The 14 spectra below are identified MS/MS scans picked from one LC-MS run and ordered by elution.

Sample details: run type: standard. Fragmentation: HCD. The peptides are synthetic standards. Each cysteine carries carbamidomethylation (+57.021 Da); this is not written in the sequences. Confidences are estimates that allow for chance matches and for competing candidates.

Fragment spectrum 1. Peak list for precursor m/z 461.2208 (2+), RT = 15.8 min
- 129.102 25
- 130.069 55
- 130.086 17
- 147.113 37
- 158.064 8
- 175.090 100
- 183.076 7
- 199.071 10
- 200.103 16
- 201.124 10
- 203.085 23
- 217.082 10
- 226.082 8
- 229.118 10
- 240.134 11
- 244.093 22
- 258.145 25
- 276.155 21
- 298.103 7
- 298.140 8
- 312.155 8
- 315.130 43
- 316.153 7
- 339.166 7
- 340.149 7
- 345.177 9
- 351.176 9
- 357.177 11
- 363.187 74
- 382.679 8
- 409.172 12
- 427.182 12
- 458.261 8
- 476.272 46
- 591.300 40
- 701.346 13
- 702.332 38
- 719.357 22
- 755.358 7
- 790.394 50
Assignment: MAQDLSEK [0.99]
Matched peaks: 175.09 [a2] | 363.19 [y3] | 790.39 [y7] | 476.27 [y4] | 315.13 [internal AQD] | 591.30 [y5] | 702.33 [y6-NH3] | 147.11 [y1] | 258.15 [y2-H2O] | 129.10 [y1-H2O] | 203.09 [b2] | 719.36 [y6] | 244.09 [internal QD] | 276.16 [y2] | 130.09 [y1-NH3] | 200.10 [internal AQ] | 701.35 [y6-H2O] | 357.18 [internal QDL] | 201.12 [internal LS] | 229.12 [internal DL] | 199.07 [internal SE-H2O] | 217.08 [internal SE] | 351.18 [y6-H2O(2+)] | 345.18 [y3-H2O] | 298.14 [internal DLS-H2O] | 458.26 [y4-H2O] | 316.15 [internal DLS]

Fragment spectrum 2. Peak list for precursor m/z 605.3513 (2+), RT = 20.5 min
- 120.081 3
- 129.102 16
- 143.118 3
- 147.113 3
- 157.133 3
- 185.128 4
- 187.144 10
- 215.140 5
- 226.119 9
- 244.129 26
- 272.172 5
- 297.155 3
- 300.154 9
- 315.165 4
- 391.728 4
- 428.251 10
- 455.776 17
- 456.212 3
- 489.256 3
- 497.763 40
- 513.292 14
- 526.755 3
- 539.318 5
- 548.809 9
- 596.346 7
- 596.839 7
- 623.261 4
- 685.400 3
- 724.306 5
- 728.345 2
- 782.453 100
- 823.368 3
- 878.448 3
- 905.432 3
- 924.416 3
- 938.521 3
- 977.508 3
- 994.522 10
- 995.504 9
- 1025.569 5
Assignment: LADKPTALQPR [0.99]
Matched peaks: 782.45 [y7] | 244.13 [internal DK] | 455.78 [y8(2+)] | 513.29 [y9(2+)] | 428.25 [b4] | 300.15 [b3] | 548.81 [y10(2+)] | 226.12 [internal QP] | 596.84 [prec-NH3(2+)] | 596.35 [prec-H2O(2+)] | 272.17 [y2] | 1025.57 [y9] | 185.13 [b2] | 391.73 [y7(2+)] | 315.17 [internal ADK] | 157.13 [a2] | 685.40 [y6] | 938.52 [b9]

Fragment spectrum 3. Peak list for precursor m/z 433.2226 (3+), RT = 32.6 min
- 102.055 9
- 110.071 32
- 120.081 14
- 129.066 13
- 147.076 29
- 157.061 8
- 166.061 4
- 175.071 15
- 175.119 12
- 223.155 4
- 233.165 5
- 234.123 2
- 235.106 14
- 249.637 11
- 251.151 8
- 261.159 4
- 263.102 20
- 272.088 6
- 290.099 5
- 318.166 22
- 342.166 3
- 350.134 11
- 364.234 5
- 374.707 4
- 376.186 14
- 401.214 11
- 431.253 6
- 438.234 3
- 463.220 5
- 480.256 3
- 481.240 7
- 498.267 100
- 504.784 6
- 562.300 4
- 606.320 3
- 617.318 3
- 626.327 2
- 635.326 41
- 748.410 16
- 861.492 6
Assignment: SSDFLIHPPER [0.99]
Matched peaks: 498.27 [y4] | 635.33 [y5] | 110.07 [immonium H] | 147.08 [a2] | 318.17 [y5(2+)] | 263.10 [internal DF] | 748.41 [y6] | 175.07 [b2] | 120.08 [immonium F] | 235.11 [internal DF-CO] | 376.19 [internal DFL] | 175.12 [y1] | 401.21 [y3] | 350.13 [internal SDF] | 249.64 [y4(2+)] | 102.06 [immonium E] | 157.06 [b2-H2O] | 251.15 [internal IH] | 481.24 [y4-NH3] | 272.09 [b3-H2O] | 504.78 [y8(2+)] | 861.49 [y7] | 431.25 [y7(2+)] | 290.10 [b3] | 364.23 [internal LIH] | 463.22 [internal SDFL] | 233.17 [internal FL-CO] | 261.16 [internal FL] | 374.71 [y6(2+)] | 223.16 [internal IH-CO] | 562.30 [y9(2+)] | 480.26 [y4-H2O] | 617.32 [y5-H2O]

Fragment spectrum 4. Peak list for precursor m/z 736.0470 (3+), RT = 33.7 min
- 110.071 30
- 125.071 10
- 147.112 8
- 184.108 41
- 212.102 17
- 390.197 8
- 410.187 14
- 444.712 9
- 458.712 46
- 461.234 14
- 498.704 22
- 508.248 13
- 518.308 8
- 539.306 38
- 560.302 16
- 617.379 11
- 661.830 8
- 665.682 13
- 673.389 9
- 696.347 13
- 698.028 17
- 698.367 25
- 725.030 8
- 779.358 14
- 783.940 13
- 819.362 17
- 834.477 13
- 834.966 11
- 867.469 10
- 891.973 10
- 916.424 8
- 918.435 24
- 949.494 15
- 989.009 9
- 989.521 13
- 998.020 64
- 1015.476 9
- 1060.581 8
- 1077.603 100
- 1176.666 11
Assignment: NPPDDTGPVHVPLGHIVANEK [0.99]
Matched peaks: 1077.60 [y10] | 998.02 [y19(2+)] | 184.11 [a2] | 539.31 [y10(2+)] | 110.07 [immonium H] | 698.37 [y20(3+) iso1] | 698.03 [y20(3+)] | 212.10 [b2] | 560.30 [y5] | 949.49 [y18(2+)] | 461.23 [y4] | 783.94 [y15(2+)] | 665.68 [y19(3+)] | 1176.67 [y11] | 617.38 [internal PLGHIV] | 891.97 [y17(2+)] | 867.47 [y8] | 989.01 [y19-H2O(2+)] | 673.39 [y6] | 661.83 [b13-NH3(2+)] | 1060.58 [y10-NH3] | 147.11 [y1] | 390.20 [y3] | 518.31 [internal PLGHI]

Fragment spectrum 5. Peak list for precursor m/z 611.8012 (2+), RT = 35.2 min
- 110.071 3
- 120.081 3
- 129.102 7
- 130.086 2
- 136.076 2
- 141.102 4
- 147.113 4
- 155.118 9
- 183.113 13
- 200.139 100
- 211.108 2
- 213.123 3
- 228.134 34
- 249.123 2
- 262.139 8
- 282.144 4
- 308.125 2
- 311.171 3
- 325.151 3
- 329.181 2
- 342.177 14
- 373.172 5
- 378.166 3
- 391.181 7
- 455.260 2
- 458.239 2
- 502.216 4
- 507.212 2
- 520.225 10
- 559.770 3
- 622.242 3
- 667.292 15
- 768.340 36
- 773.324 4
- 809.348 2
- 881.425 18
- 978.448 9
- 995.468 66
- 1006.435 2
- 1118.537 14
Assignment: NINITFEEDK [0.99]
Matched peaks: 200.14 [a2] | 995.47 [y8] | 768.34 [y6] | 228.13 [b2] | 881.43 [y7] | 667.29 [y5] | 342.18 [b3] | 520.23 [y4] | 978.45 [y8-NH3] | 262.14 [y2] | 391.18 [y3] | 129.10 [y1-H2O] | 373.17 [y3-H2O] | 147.11 [y1] | 502.22 [y4-H2O] | 378.17 [internal TFE] | 325.15 [b3-NH3] | 311.17 [internal NIT-H2O] | 120.08 [immonium F] | 249.12 [internal TF] | 130.09 [y1-NH3] | 507.21 [internal TFEE] | 211.11 [b2-NH3] | 455.26 [b4] | 329.18 [internal NIT]

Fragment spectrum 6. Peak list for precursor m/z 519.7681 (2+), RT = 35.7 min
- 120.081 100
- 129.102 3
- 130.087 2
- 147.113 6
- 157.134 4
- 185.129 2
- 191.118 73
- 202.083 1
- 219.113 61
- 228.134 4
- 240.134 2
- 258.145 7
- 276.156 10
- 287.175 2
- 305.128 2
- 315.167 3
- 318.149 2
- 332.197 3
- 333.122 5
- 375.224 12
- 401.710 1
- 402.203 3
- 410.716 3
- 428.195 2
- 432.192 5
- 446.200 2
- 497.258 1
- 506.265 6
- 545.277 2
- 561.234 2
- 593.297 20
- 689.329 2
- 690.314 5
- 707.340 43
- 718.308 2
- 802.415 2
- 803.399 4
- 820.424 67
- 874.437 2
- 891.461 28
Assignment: FALNSMVEK [0.99]
Matched peaks: 120.08 [immonium F] | 191.12 [a2] | 820.42 [y7] | 219.11 [b2] | 707.34 [y6] | 891.46 [y8] | 593.30 [y5] | 375.22 [y3] | 276.16 [y2] | 258.15 [y2-H2O] | 147.11 [y1] | 506.27 [y4] | 333.12 [internal NSM] | 690.31 [y6-NH3] | 432.19 [internal NSMV] | 228.13 [internal LN] | 157.13 [internal AL-CO] | 803.40 [y7-NH3] | 332.20 [b3] | 410.72 [y7(2+)] | 129.10 [y1-H2O] | 315.17 [internal LNS] | 402.20 [y7-NH3(2+)] | 185.13 [internal AL] | 130.09 [y1-NH3] | 318.15 [internal SMV] | 874.44 [y8-NH3] | 802.42 [y7-H2O] | 689.33 [y6-H2O] | 202.08 [internal NS] | 401.71 [y7-H2O(2+)]

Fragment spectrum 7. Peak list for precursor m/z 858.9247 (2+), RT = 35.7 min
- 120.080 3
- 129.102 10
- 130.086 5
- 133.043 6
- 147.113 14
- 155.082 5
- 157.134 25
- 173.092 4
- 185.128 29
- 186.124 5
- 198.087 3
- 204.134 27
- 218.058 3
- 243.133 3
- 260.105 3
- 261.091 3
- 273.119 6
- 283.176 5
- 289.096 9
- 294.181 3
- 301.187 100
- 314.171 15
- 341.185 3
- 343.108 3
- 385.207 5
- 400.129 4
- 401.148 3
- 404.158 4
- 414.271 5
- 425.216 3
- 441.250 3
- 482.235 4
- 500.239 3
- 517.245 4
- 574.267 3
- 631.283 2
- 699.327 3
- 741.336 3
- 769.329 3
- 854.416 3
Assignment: ALEACGAGGLGSQMIPGK [0.90]
Matched peaks: 301.19 [y3] | 185.13 [b2] | 204.13 [y2] | 157.13 [a2] | 314.17 [b3] | 147.11 [y1] | 129.10 [y1-H2O] | 289.10 [internal ACG] | 273.12 [internal GSQ] | 133.04 [immonium C(cam)] | 130.09 [y1-NH3] | 414.27 [y4] | 155.08 [internal PG] | 385.21 [b4] | 186.12 [y2-H2O] | 283.18 [y3-H2O] | 404.16 [internal GSQM] | 769.33 [b9-H2O] | 243.13 [internal LE] | 260.11 [internal QM] | 218.06 [internal CG]

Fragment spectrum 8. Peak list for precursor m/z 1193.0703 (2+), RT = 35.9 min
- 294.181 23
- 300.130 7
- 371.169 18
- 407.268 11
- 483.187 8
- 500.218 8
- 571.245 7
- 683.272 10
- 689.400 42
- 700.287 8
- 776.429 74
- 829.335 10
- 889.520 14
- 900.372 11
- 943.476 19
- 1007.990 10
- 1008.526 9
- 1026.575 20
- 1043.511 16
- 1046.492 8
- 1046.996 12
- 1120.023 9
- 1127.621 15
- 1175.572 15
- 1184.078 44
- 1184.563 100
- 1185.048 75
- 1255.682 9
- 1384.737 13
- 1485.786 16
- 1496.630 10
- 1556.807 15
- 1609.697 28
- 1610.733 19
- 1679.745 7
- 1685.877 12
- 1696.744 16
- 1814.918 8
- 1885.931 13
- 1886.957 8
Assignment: NGQAEAEEATEQTHISPNAIFK [0.99]
Matched peaks: 1184.56 [prec-NH3(2+)] | 776.43 [y7] | 1184.08 [prec-H2O(2+)] | 689.40 [y6] | 1609.70 [b15] | 294.18 [y2] | 1026.58 [y9] | 943.48 [y17(2+)] | 371.17 [b4] | 1485.79 [y13] | 1696.74 [b16] | 1043.51 [y19(2+)] | 1127.62 [y10] | 1556.81 [y14] | 889.52 [y8] | 1885.93 [y17] | 1384.74 [y12] | 1047.00 [b20(2+) iso1] | 1685.88 [y15] | 407.27 [y3] | 900.37 [b9] | 1007.99 [y18(2+)] | 829.34 [b8] | 1496.63 [b14] | 683.27 [b7-NH3] | 1120.02 [b21(2+)] | 1255.68 [y11] | 700.29 [b7] | 483.19 [b5-NH3] | 1046.49 [b20(2+)] | 500.22 [b5] | 1814.92 [y16] | 1679.75 [b16-NH3] | 300.13 [b3] | 571.25 [b6]

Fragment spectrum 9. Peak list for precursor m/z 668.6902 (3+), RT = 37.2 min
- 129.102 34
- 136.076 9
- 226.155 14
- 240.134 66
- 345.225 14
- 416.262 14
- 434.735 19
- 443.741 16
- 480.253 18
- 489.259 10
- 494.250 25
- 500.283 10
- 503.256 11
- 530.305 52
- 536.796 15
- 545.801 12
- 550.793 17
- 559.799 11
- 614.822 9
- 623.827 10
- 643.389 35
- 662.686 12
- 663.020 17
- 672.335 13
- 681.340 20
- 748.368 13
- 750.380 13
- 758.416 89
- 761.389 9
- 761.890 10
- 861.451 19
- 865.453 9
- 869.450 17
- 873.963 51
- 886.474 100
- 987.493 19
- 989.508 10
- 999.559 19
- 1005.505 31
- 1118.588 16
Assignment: EKPKPDFYIQDINAGLR [0.99]
Matched peaks: 886.47 [y8] | 758.42 [y7] | 240.13 [b2-H2O] | 530.31 [y5] | 873.96 [y15(2+)] | 643.39 [y6] | 1005.51 [b8] | 494.25 [b8-H2O(2+)] | 681.34 [b11(2+)] | 987.49 [b8-H2O] | 434.74 [y8-H2O(2+)] | 999.56 [y9] | 869.45 [y8-NH3] | 663.02 [prec-NH3(3+)] | 550.79 [b9-H2O(2+)] | 443.74 [y8(2+)] | 1118.59 [b9] | 345.23 [y3] | 416.26 [y4] | 226.16 [internal KP] | 672.34 [b11-H2O(2+)] | 748.37 [internal PKPDFY] | 662.69 [prec-H2O(3+)] | 503.26 [b8(2+)] | 559.80 [b9(2+)] | 623.83 [b10(2+)] | 500.28 [y9(2+)] | 761.89 [y13(2+) iso1] | 761.39 [y13(2+)] | 136.08 [immonium Y] | 614.82 [b10-H2O(2+)] | 865.45 [y15-NH3(2+)]

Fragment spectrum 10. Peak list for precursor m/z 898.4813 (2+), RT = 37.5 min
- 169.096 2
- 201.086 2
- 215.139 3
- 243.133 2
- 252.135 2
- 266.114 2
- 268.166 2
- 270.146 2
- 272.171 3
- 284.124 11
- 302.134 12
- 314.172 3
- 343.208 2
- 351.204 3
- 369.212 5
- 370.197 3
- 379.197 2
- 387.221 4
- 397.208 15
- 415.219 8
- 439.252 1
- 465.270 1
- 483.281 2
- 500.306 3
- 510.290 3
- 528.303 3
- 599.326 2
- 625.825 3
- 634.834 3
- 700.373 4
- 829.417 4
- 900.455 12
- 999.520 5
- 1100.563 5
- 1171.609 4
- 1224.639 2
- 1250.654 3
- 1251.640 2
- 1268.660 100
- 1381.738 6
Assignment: EATLLPATVAETQQAPR [0.99]
Matched peaks: 1268.66 [y12] | 397.21 [b4-H2O] | 302.13 [b3] | 900.46 [y8] | 284.12 [b3-H2O] | 415.22 [b4] | 1381.74 [y13] | 369.21 [internal PATV] | 999.52 [y9] | 1100.56 [y10] | 1171.61 [y11] | 700.37 [y6] | 829.42 [y7] | 387.22 [a4] | 510.29 [b5-H2O] | 634.83 [y12(2+)] | 1250.65 [y12-H2O] | 272.17 [y2] | 500.31 [a5] | 215.14 [internal TL] | 528.30 [b5] | 625.83 [y12-H2O(2+)] | 270.15 [internal PAT] | 1251.64 [y12-NH3] | 343.21 [y3] | 599.33 [y5] | 252.14 [internal PAT-H2O] | 201.09 [b2] | 169.10 [internal PA]

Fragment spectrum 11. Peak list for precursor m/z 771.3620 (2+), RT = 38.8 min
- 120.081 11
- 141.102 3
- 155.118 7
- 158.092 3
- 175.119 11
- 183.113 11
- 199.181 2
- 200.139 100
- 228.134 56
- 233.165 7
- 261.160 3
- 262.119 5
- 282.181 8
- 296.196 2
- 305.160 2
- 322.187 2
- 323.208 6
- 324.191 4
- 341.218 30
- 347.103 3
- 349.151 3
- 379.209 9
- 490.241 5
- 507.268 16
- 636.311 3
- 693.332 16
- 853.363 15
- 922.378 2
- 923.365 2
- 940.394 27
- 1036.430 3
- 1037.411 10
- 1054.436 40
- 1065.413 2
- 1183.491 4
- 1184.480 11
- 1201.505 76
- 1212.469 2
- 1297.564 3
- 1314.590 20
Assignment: NLIFNSCGEQGFR [0.99]
Matched peaks: 200.14 [a2] | 1201.51 [y10] | 228.13 [b2] | 1054.44 [y9] | 341.22 [b3] | 940.39 [y8] | 1314.59 [y11] | 693.33 [y6] | 507.27 [y4] | 853.36 [y7] | 175.12 [y1] | 120.08 [immonium F] | 1184.48 [y10-NH3] | 1037.41 [y9-NH3] | 379.21 [y3] | 233.17 [internal IF-CO] | 323.21 [b3-H2O] | 490.24 [y4-NH3] | 262.12 [internal FN] | 324.19 [b3-NH3] | 1183.49 [y10-H2O] | 261.16 [internal IF] | 1297.56 [y11-NH3] | 349.15 [internal FNS] | 1036.43 [y9-H2O] | 636.31 [y5] | 158.09 [y1-NH3] | 347.10 [internal CGE] | 922.38 [y8-H2O] | 322.19 [y2] | 305.16 [y2-NH3] | 923.37 [y8-NH3]

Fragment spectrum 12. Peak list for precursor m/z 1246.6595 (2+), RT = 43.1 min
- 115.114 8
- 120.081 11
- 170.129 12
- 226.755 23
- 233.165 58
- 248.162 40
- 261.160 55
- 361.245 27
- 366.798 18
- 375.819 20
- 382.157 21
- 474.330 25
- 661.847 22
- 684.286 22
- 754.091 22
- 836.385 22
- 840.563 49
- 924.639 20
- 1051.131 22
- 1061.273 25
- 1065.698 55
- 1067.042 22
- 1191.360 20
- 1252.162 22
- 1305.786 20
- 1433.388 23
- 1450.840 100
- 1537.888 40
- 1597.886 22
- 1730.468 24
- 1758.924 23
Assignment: FIVDYSETSPQCPKPGVILLTK [0.90]
Matched peaks: 1450.84 [y13] | 233.17 [a2] | 1065.70 [y10] | 261.16 [b2] | 840.56 [y8] | 248.16 [y2] | 1537.89 [y14] | 361.25 [y3] | 474.33 [y4] | 836.39 [b7-H2O] | 1067.04 [y19(2+)] | 120.08 [immonium F]

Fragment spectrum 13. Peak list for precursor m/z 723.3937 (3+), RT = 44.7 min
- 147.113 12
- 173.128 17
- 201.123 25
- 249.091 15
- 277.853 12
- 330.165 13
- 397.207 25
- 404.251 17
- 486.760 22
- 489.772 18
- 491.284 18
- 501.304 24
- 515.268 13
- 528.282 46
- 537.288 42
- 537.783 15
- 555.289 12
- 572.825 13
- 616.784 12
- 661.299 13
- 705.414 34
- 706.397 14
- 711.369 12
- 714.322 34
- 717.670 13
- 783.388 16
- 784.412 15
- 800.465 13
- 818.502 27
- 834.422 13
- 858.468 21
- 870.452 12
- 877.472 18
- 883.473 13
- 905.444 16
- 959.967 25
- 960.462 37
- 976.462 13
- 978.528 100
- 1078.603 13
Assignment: LPGEPPLTANTVCLTLSGLSK [0.90]
Matched peaks: 978.53 [y9] | 705.41 [y7] | 818.50 [y8] | 397.21 [b4] | 858.47 [b9-H2O] | 491.28 [y5] | 877.47 [y17-H2O(2+)] | 489.77 [y9(2+)] | 404.25 [y4] | 147.11 [y1]

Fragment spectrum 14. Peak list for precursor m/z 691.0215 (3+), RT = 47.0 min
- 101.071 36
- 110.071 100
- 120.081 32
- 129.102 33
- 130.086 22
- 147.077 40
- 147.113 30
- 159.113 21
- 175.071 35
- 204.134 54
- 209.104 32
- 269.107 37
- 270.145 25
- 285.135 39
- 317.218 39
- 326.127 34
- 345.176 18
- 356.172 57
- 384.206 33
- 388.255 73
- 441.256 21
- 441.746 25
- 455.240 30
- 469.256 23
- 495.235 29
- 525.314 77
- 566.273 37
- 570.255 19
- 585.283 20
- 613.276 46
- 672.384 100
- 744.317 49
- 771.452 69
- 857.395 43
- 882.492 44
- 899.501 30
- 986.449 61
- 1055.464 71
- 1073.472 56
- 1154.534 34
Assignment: SSLGMHMLESVQVFHALGK [0.99]
Matched peaks: 672.38 [y6] | 110.07 [immonium H] | 525.31 [y5] | 388.26 [y4] | 1055.46 [b10-H2O] | 771.45 [y7] | 986.45 [b9] | 356.17 [internal FHA] | 1073.47 [b10] | 204.13 [y2] | 744.32 [b7] | 613.28 [b6] | 882.49 [y8-NH3] | 857.40 [b8] | 147.08 [a2] | 317.22 [y3] | 285.14 [internal FH] | 269.11 [internal MH] | 101.07 [immonium Q] | 175.07 [b2] | 326.13 [internal GMH] | 1154.53 [b11-H2O] | 384.21 [internal VFH] | 129.10 [y1-H2O] | 209.10 [internal HA] | 120.08 [immonium F] | 147.11 [y1] | 455.24 [internal VFHA] | 899.50 [y8] | 270.15 [b3-H2O] | 441.75 [y8-NH3(2+)] | 469.26 [internal FHAL] | 130.09 [y1-NH3] | 159.11 [y3(2+)] | 585.28 [a6] | 345.18 [b4]